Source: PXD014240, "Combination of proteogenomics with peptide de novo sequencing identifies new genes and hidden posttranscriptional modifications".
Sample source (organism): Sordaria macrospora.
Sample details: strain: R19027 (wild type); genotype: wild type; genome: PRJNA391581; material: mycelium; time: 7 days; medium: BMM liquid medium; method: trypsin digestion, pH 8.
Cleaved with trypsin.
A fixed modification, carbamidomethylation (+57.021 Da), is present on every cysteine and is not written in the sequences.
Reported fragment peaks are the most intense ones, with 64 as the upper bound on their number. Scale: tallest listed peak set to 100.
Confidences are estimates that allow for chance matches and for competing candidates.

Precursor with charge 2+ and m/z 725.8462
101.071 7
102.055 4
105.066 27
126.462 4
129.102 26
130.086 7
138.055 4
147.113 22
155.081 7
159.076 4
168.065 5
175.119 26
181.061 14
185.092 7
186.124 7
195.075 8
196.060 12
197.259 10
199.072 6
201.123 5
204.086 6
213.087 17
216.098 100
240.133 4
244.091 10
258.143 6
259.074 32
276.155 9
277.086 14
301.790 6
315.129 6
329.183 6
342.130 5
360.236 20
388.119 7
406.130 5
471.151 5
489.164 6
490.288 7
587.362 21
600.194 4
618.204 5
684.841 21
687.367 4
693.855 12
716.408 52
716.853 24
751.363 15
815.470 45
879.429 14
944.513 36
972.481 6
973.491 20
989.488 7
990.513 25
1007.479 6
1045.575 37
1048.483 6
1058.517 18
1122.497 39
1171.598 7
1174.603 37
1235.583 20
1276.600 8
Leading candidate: SQLDQQNM(ox)TIEK
Confidence: 99%
Chemical formula: C58H99N17O24S | Calculated monoisotopic mass: 1449.6770 Da | Precursor error: +0.6 ppm | Matched intensity: 31% | Backbone bonds with an ion: 8 of 11 | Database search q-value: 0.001 | Protein match: WSC domain-containing protein (SMACR_00130, A0A8S8ZNU3) | Residues: 58-69 | Protein's organism: Sordaria macrospora | Observed mass: 1449.678 Da | Order not fixed by the main ion series: S1-Q2, N7-M8, T9-I10
Assignments:
101.071 7 imm(Q)
102.055 4 imm(E)
105.066 27 ?
126.462 4 ?
129.102 26 y1-H2O
130.086 7 y1-NH3
138.055 4 ?
147.113 22 y1
155.081 7 ?
159.076 4 ?
168.065 5 ?
175.119 26 ?
181.061 14 ?
185.092 7 ?
186.124 7 ?
195.075 8 ?
196.060 12 ?
197.259 10 ?
199.072 6 b2-NH3
201.123 5 ?
204.086 6 ?
213.087 17 ?
216.098 100 b2
240.133 4 ?
244.091 10 ?
258.143 6 y2-H2O
259.074 32 ?
276.155 9 y2
277.086 14 ?
301.790 6 ?
315.129 6 ?
329.183 6 b3
342.130 5 ?
360.236 20 ?
388.119 7 ?
406.130 5 ?
471.151 5 ?
489.164 6 ?
490.288 7 y4
587.362 21 ?
600.194 4 ?
618.204 5 ?
684.841 21 ?
687.367 4 y6-CH4SO
693.855 12 ?
716.408 52 ?
716.853 24 ?
751.363 15 y6
815.470 45 ?
879.429 14 y7
944.513 36 ?
972.481 6 ?
973.491 20 ?
989.488 7 ?
990.513 25 ?
1007.479 6 y8
1045.575 37 ?
1048.483 6 ?
1058.517 18 ?
1122.497 39 y9
1171.598 7 y10-CH4SO
1174.603 37 ?
1235.583 20 y10
1276.600 8 ?
Further peaks fit a co-eluting peptide: EM(ox)ETEVENLGKR/2 at m/z 725.85, with 175.12 [y1], 277.09 [b2], 360.24 [y3], 406.13 [b3], 587.36 [y5], 716.41 [y6], 815.47 [y7], 944.51 [y8], 1174.60 [y10]